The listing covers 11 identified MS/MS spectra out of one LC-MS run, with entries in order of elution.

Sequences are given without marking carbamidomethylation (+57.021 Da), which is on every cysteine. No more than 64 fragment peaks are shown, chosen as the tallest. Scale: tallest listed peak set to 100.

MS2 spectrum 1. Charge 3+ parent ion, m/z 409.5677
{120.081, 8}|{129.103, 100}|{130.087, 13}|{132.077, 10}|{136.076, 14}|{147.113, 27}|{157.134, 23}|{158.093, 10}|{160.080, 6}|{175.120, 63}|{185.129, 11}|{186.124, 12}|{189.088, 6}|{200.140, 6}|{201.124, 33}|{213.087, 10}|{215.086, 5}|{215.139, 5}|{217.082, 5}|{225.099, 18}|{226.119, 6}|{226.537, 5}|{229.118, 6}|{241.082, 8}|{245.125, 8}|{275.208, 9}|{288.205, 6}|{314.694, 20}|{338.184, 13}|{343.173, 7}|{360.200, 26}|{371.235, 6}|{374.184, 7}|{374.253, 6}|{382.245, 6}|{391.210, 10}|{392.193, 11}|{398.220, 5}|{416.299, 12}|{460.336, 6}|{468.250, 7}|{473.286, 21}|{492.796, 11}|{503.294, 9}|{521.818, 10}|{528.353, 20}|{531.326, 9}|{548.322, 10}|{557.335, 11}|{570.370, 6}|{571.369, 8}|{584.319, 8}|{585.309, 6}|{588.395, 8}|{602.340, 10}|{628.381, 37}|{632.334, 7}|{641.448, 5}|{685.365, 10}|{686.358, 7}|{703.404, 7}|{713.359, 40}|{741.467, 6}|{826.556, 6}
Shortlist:
- NQDKLPDKIR, almost certain
Peak annotations: y1-NH3 158.093, y1 175.120, y3-NH3 2+ 200.140, b2-H2O 225.099, y2 288.205, y5 2+ 314.694, y6 2+ 371.235, y3 416.299, y8 2+ 492.796, y4 531.326, y5 628.381, y6 741.467

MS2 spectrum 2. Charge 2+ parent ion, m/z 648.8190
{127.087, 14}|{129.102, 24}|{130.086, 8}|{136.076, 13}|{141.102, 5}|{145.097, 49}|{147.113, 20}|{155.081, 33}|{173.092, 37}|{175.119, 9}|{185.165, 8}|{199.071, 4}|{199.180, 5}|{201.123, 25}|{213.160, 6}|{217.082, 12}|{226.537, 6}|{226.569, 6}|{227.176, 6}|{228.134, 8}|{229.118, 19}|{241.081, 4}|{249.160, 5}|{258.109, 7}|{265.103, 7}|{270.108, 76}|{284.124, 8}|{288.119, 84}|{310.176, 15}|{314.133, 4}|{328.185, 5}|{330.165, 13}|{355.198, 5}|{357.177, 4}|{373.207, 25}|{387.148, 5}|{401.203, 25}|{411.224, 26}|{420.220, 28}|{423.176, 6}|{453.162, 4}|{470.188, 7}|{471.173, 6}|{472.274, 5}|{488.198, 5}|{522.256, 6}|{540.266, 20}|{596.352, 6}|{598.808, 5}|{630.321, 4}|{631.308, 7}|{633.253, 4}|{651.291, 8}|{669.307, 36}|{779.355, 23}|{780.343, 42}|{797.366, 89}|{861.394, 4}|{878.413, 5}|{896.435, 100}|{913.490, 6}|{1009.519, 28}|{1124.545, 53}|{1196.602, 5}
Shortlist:
- ATDLVQEETYK, almost certain
Peak annotations: y1-H2O 129.102, y1-NH3 130.086, Y immonium 136.076, a2 145.097, y1 147.113, b2-H2O 155.081, b2 173.092, int(LV-CO) 185.165, int(TD-H2O) 199.071, int(DL-CO) 201.123, int(LV) 213.160, int(TD) 217.082, int(VQ) 228.134, int(DL) 229.118, int(QE) 258.109, b3-H2O 270.108, b3 288.119, y2 310.176, int(DLV) 328.185, int(TDL) 330.165, int(VQE) 357.177, a4 373.207, int(QEE) 387.148, b4 401.203, y3 411.224, int(QEET) 488.198, y4-H2O 522.256, y4 540.266, y5-H2O 651.291, y5 669.307, y6-H2O 779.355, y6-NH3 780.343, y6 797.366, y7 896.435, y8 1009.519, y9 1124.545

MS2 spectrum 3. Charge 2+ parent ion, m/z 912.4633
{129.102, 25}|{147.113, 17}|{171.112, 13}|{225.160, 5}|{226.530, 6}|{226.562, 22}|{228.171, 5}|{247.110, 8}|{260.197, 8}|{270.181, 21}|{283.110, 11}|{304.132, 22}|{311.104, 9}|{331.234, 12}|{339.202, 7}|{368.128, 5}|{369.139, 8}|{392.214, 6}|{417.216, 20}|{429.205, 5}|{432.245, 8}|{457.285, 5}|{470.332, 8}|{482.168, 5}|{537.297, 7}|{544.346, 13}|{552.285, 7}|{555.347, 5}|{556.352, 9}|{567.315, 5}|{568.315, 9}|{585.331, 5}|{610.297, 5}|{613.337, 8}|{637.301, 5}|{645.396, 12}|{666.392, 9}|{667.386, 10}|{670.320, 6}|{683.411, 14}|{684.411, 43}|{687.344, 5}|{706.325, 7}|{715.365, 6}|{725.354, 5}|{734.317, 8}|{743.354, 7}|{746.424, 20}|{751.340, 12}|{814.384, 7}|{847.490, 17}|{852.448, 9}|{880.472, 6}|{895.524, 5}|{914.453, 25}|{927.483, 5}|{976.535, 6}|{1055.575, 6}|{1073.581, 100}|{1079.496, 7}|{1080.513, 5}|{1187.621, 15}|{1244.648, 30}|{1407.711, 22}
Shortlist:
- IGVM[+15.9949]YGNPETTTGGVALK, almost certain
Peak annotations: y1-H2O 129.102, y1 147.113, b2 171.112, int(VM[+15.9949]) 247.110, y2 260.197, b3 270.181, int(M[+15.9949]Y-CO) 283.110, int(GVM[+15.9949]) 304.132, int(M[+15.9949]Y) 311.104, y3 331.234, int(M[+15.9949]YG) 368.128, b4 417.216, int(M[+15.9949]YGN) 482.168, y11 2+ 537.297, y6 544.346, b6 637.301, y7 645.396, b7-CH4SO 687.344, b7-NH3 734.317, b7 751.340, y9 847.490, y10 976.535, y11-H2O 1055.575, y11 1073.581, y12 1187.621, y13 1244.648, y14 1407.711

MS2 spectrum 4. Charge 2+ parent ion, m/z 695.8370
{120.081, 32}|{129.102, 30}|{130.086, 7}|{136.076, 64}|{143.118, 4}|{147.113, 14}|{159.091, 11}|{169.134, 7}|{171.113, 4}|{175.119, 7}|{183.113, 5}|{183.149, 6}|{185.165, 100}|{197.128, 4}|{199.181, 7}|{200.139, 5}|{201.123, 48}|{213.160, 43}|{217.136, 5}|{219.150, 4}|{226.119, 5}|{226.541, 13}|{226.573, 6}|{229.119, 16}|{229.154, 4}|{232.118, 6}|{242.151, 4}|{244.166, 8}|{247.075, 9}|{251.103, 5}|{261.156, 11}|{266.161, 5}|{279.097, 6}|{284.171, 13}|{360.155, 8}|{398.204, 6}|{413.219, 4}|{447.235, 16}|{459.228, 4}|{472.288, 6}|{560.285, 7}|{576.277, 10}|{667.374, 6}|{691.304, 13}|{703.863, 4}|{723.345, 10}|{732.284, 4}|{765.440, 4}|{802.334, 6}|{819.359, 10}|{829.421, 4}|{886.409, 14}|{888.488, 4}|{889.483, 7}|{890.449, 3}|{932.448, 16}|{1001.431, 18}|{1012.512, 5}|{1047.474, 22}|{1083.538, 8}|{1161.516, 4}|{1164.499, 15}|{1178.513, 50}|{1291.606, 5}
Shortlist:
- VIMDLQDEWNK, almost certain
Peak annotations: y1-H2O 129.102, y1-NH3 130.086, y1 147.113, W immonium 159.091, a2 185.165, int(DL-CO) 201.123, b2 213.160, int(DL) 229.119, int(LQ) 242.151, int(MD) 247.075, y2 261.156, y3 447.235, b4 459.228, y4 576.277, y5 691.304, y6-NH3 802.334, y6 819.359, y7 932.448, y8 1047.474, y9 1178.513, y10 1291.606

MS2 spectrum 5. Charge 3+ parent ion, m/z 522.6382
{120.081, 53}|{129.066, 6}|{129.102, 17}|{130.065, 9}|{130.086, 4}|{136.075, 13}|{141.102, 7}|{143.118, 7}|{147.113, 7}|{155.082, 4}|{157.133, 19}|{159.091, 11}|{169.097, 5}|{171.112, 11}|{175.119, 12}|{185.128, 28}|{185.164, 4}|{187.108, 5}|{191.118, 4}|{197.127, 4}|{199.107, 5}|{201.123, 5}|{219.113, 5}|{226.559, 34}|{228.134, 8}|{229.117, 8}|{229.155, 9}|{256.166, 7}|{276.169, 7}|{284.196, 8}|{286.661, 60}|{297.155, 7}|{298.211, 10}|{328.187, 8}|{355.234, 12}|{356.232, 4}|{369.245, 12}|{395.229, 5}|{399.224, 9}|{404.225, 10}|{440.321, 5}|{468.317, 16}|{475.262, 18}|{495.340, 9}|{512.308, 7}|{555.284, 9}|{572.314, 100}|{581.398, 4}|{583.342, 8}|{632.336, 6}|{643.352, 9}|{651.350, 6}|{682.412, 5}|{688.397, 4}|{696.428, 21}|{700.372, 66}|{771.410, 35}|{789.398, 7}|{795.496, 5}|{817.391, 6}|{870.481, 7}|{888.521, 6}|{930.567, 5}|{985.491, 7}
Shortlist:
- LALAVLDVAGAPAQTR, almost certain
Peak annotations: int(AG) 129.066, int(AP-CO) 141.102, int(AV-CO) 143.118, a2 157.133, int(AP) 169.097, int(AV) 171.112, y1 175.119, b2 185.128, int(LD-CO) 201.123, int(VAG) 228.134, int(LD) 229.117, int(ALA) 256.166, y2 276.169, int(LAV) 284.196, y5 2+ 286.661, int(PAQ) 297.155, b3 298.211, int(VLD) 328.187, int(ALAV) 355.234, b4 369.245, int(AVLD) 399.224, y3 404.225, a5 440.321, b5 468.317, y4 475.262, y5-NH3 555.284, y5 572.314, b6 581.398, y6 643.352, b7 696.428, y7 700.372, y8 771.410, b8 795.496, y9 870.481

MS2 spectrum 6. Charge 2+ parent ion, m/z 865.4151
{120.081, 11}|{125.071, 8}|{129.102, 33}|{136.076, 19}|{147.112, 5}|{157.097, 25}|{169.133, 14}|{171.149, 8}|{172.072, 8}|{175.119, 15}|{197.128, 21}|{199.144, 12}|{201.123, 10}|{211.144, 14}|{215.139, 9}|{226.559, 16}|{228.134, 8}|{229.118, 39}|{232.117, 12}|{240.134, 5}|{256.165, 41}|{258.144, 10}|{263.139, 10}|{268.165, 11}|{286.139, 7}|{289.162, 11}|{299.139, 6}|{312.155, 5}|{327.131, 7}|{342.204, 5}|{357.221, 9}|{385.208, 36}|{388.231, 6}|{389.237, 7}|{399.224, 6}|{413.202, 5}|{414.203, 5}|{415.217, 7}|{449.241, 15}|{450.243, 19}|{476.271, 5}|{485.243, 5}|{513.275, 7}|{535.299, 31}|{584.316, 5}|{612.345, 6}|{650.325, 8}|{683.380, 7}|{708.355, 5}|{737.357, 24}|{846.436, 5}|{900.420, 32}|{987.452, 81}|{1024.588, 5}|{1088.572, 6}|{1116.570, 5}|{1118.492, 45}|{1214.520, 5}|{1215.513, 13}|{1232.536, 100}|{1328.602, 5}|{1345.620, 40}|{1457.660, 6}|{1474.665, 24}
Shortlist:
- GVVEINMSYSDFVNR, almost certain
Peak annotations: F immonium 120.081, a2 129.102, Y immonium 136.076, b2 157.097, int(VV-CO) 171.149, y1 175.119, int(VV) 199.144, int(VE-CO) 201.123, int(IN) 228.134, int(VE) 229.118, b3 256.165, y2 289.162, int(VEI) 342.204, b4 385.208, y3 388.231, y4 535.299, y5 650.325, y6 737.357, y7 900.420, y8 987.452, y9 1118.492, y10-H2O 1214.520, y10-NH3 1215.513, y10 1232.536, y11-NH3 1328.602, y11 1345.620, y12 1474.665

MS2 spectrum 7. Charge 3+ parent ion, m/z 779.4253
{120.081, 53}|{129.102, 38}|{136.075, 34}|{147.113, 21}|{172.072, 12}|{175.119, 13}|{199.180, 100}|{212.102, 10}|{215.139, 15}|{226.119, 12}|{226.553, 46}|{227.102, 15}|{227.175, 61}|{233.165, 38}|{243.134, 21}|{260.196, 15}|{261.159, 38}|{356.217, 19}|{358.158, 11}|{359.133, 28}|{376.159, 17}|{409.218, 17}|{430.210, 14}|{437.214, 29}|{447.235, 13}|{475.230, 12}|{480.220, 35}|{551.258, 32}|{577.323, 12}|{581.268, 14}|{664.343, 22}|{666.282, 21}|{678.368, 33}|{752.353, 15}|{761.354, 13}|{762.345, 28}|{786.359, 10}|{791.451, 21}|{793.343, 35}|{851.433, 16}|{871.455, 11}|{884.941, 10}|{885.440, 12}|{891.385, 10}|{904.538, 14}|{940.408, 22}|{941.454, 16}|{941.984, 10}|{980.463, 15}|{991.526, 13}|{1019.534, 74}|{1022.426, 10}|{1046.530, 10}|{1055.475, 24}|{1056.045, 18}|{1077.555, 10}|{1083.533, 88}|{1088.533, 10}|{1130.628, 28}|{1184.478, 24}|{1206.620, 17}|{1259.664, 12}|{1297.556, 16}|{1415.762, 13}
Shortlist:
- LLEVLSEHGVEPELITTSEIK, almost certain
Peak annotations: y1-H2O 129.102, y1 147.113, a2 199.180, b2 227.175, y2 260.196, b3 356.217, y5 577.323, y6 678.368, y7 791.451, b16-H2O 2+ 871.455, y16 2+ 884.941, y16 2+ M+1 885.440, y8 904.538, y19-H2O 2+ 1046.530, y10 1130.628, b11 1206.620, y11 1259.664, y13 1415.762
Probable co-eluting peptide: GNFGVPTVFVSM[+15.9949]MR, 2+, precursor 779.38. Ions: b2 172.072, y1 175.119, b4 376.159, b5 475.230, y6 786.359, y9 1083.533

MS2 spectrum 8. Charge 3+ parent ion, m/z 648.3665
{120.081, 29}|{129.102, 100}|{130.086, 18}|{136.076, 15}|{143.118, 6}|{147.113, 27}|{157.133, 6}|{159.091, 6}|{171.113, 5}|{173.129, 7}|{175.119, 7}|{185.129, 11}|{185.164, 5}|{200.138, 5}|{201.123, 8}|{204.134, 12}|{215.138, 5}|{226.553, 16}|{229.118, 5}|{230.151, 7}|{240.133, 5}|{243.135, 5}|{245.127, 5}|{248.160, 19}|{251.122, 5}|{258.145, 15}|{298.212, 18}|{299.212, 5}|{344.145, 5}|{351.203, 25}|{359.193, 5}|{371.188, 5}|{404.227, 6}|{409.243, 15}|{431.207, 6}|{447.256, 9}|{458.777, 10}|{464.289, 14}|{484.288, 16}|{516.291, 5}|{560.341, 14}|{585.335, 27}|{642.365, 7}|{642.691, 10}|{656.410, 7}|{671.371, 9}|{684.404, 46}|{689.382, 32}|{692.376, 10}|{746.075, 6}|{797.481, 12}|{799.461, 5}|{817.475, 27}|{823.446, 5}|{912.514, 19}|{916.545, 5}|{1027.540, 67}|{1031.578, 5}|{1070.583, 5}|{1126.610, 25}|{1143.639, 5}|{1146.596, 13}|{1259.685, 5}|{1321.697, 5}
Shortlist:
- RLVDTVLDDVKELAQTK, almost certain
Peak annotations: y1-H2O 129.102, y1-NH3 130.086, y1 147.113, int(LA-CO) 157.133, int(TV-CO) 173.129, int(LA) 185.129, int(TV) 201.123, int(EL-CO) 215.138, int(LD) 229.118, y2-H2O 230.151, int(KE-H2O) 240.133, int(EL) 243.135, y2 248.160, int(KE) 258.145, int(LDD) 344.145, y3-NH3 359.193, y7 2+ 409.243, y4 447.256, y8 2+ 458.777, b4 484.288, y9 2+ 516.291, y5 560.341, b5 585.335, prec-H2O 3+ 642.365, prec-NH3 3+ 642.691, a6 656.410, y6-H2O 671.371, b6 684.404, y6 689.382, b12 2+ 692.376, b7 797.481, y7-H2O 799.461, y7 817.475, b8 912.514, y8 916.545, b9 1027.540, y9 1031.578, b10 1126.610, y10 1146.596, y11 1259.685

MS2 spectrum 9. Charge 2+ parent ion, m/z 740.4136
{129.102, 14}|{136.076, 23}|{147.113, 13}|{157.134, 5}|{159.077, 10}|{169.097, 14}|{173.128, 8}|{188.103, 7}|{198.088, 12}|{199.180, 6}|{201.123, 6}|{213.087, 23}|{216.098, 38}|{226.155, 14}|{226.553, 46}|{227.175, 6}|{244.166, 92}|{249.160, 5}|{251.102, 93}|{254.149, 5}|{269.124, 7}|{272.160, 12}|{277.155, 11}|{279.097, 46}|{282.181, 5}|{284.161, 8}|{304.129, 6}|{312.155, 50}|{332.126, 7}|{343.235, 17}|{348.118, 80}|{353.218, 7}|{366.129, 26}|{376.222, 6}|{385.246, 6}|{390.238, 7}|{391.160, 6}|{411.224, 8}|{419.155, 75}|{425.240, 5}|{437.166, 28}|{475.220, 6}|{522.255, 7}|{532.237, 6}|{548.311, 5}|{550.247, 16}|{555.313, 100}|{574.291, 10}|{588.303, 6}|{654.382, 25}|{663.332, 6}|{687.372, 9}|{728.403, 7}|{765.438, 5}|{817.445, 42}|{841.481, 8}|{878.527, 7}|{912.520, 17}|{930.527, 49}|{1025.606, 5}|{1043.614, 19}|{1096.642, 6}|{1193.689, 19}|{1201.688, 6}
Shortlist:
- NTAPAIALSAFYIK, highly likely
Peak annotations: y1-H2O 129.102, Y immonium 136.076, y1 147.113, a2 188.103, b2-H2O 198.088, b2 216.098, b3-H2O 269.124, y6 728.403, y7 841.481, y8 912.520, y9 1025.606, y10 1096.642, y11 1193.689
Probable co-eluting peptide: DYSAILYVPDVPK, 2+, precursor 740.39. Ions: y2 244.166, b2 279.097, y3 343.235, b3 366.129, b4 437.166, b5 550.247, y5 555.313, y6 654.382, b6 663.332, y7 817.445, y8 930.527, y9 1043.614, y11 1201.688

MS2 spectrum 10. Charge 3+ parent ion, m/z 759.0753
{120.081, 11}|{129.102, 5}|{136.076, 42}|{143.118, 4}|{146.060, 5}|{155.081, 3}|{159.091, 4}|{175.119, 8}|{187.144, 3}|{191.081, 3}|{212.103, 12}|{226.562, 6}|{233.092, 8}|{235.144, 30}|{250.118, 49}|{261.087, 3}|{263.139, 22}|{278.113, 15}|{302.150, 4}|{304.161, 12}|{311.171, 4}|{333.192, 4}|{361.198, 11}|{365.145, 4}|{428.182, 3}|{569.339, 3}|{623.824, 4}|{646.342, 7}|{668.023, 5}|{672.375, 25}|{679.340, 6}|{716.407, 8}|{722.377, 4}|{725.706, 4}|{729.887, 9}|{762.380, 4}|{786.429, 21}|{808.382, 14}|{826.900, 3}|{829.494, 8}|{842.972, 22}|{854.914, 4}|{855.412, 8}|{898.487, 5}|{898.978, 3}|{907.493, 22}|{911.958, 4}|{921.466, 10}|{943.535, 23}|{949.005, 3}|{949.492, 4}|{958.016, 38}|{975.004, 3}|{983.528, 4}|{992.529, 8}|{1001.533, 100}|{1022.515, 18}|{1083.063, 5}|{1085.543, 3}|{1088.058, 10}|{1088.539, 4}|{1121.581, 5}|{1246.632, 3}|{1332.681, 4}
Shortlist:
- LRDLAFLNPNVTIEFIDER, almost certain
Peak annotations: F immonium 120.081, y1 175.119, y2 304.161, b5 569.339, y5 679.340, b6 716.407, y6 808.382, b7 829.494, y7 921.466, b8 943.535, y8 1022.515, y9 1121.581, y11 1332.681

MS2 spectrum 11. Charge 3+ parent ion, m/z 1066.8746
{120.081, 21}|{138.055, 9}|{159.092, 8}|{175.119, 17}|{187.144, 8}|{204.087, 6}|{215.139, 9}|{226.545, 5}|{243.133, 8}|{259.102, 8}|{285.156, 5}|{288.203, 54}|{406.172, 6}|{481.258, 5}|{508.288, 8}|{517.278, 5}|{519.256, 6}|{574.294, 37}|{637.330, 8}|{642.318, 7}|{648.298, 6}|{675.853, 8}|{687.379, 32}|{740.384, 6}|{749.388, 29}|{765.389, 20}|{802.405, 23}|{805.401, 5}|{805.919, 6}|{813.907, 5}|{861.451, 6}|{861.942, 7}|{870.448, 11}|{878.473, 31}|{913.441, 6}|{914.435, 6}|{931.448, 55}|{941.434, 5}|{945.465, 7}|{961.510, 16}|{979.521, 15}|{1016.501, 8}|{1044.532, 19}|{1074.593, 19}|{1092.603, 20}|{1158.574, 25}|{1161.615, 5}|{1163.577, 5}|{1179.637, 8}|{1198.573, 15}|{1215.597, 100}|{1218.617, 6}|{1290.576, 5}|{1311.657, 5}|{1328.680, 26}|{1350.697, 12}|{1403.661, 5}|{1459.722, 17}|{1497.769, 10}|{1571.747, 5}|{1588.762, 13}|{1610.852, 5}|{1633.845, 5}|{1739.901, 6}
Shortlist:
- ITHGVEQITISGNFLEMLGNIEDIGNDIR, almost certain
Peak annotations: F immonium 120.081, y1 175.119, a2 187.144, b2 215.139, int(LE) 243.133, int(SGN) 259.102, int(LGN) 285.156, y2 288.203, int(SGNF) 406.172, b9-H2O 2+ 481.258, b5 508.288, y4 517.278, y5 574.294, b6 637.330, b13 2+ 675.853, y6 687.379, b14-H2O 2+ 740.384, b14 2+ 749.388, b7 765.389, y7 802.405, b8-NH3 861.451, b16-NH3 2+ 861.942, b16 2+ 870.448, b8 878.473, y8-H2O 913.441, y8 931.448, b9-H2O 961.510, b9 979.521, y9 1044.532, b10-H2O 1074.593, b10 1092.603, y10 1158.574, b11-H2O 1161.615, b11 1179.637, y11-NH3 1198.573, y11 1215.597, y12-NH3 1311.657, y12 1328.680, b13 1350.697, y13 1459.722, b14 1497.769, y14-NH3 1571.747, y14 1588.762, b15 1610.852, b16 1739.901

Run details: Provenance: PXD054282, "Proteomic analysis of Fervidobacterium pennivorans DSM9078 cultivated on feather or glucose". The sample comes from Fervidobacterium pennivorans DSM 9078. Sample conditions: strain: DSM 9078; genome: CP003260. The digesting enzyme was trypsin. Spectra from Orbitrap Exploris 480.